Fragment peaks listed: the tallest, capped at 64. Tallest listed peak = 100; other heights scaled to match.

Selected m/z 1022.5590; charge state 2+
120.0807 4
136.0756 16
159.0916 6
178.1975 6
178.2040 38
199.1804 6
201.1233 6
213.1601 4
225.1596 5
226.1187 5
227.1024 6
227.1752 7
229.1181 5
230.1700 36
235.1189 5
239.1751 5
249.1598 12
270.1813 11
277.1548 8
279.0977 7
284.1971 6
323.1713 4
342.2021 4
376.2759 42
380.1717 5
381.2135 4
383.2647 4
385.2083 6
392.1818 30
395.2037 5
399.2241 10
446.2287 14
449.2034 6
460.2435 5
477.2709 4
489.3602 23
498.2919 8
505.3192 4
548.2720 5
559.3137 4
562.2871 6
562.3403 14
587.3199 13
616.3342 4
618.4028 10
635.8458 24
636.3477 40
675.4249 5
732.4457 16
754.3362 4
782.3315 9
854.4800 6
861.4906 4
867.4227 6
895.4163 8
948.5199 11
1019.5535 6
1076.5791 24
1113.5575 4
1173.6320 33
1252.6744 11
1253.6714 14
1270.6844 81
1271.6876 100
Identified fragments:
- Imm-Y, 136.08
- int(IL-CO), 199.18
- int(DI-CO), 201.12
- int(PGA), 226.12
- int(IL), 227.18
- int(DI), 229.12
- whole tag, 230.17
- a2, 249.16
- int(LGV), 270.18
- b2, 277.15
- int(YD), 279.10
- int(ILG), 284.20
- int(PPGA), 323.17
- int(DIL), 342.20
- y1, 376.28
- int(ILGV), 383.26
- b3, 392.18
- int(DILG), 399.22
- y2, 489.36
- y9 2+, 587.32
- y3, 618.40
- y10 2+, 635.85
- y4, 732.45
- y5, 861.49
- y6, 948.52
- y7, 1019.55
- y8, 1076.58
- y9, 1173.63
- y10-H2O, 1252.67
- y10-H2O isotope, 1253.67
- y10, 1270.68
- y10 isotope, 1271.69
Best hit: LYDILGVPPGASENELK(+229.16)
Confidence: 98%
Molecular formula: C90[13C]4H151N20[15N]O29
Monoisotopic mass: 2043.1091 Da
Mass error: -2.8 ppm
Share of listed intensity explained: 70%
Cleavages seen: 12 of 16
Protein match: DnaJ homolog subfamily A member 2 (Dnaja2, Q9QYJ0)
Protein's organism: Mus musculus

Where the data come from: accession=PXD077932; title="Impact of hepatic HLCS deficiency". Source species: Mus musculus. Experimental condition: run type: fraction series; material: liver; genotype: Hlcs floxed; time: 24 h fasted; tmt mix: eGFP-injected control and iCre-injected Hlcs liver knockout; fraction: 1. The proteins were cleaved with trypsin. The measurements used Orbitrap Fusion Lumos as the mass spectrometer and HCD for fragmentation.